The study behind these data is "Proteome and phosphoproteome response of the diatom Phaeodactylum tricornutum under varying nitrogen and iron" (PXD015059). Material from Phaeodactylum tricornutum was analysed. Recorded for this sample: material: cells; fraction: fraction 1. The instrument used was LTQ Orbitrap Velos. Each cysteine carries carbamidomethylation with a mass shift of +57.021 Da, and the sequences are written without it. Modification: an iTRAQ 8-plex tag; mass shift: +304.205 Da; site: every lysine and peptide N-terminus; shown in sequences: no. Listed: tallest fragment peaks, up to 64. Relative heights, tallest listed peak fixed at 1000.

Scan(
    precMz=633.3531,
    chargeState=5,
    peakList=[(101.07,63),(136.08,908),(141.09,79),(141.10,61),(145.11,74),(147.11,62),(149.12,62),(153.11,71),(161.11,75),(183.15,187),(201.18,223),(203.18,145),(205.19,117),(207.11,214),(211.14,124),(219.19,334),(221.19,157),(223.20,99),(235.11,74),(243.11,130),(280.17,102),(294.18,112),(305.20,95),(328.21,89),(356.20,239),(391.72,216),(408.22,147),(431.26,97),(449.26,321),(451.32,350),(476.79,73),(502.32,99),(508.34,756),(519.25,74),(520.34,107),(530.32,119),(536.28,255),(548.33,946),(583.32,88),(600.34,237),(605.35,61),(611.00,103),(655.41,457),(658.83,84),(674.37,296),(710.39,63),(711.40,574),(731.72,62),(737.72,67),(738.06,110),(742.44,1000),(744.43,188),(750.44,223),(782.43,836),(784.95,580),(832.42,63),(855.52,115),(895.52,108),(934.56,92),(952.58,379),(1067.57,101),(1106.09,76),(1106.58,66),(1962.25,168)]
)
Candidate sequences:
- GSVYALGDKCP[+15.9949]PVNQPLSFGK [0.50]
- GSVYALGDKCPP[+15.9949]VNQPLSFGK [0.50]
The site of the modification is ambiguous.
Peak labels (top candidate): y1 = 451.32 | y2 = 508.34 | y3 = 655.41 | y3(2+) = 328.21 | y4 = 742.44 | y5 = 855.52 | y6(2+) = 476.79 | b2 = 449.26 | b3 = 548.33 | b4 = 711.40 | b5 = 782.43 | b6 = 895.52 | b8 = 1067.57 | b9(2+) = 750.44 | b15(2+) = 1106.09 | b2-18 = 431.26 | b3-18 = 530.32 | a3 = 520.34 | int. PL-28 = 183.15 | int. YA-28 = 207.11 | int. PL = 211.14 | int. YA = 235.11 | int. NQ = 243.11 | int. PVNQP = 536.28 | int. GDK = 605.35 | immonium Q = 101.07 | immonium Y = 136.08 | b15(2+) iso1 = 1106.58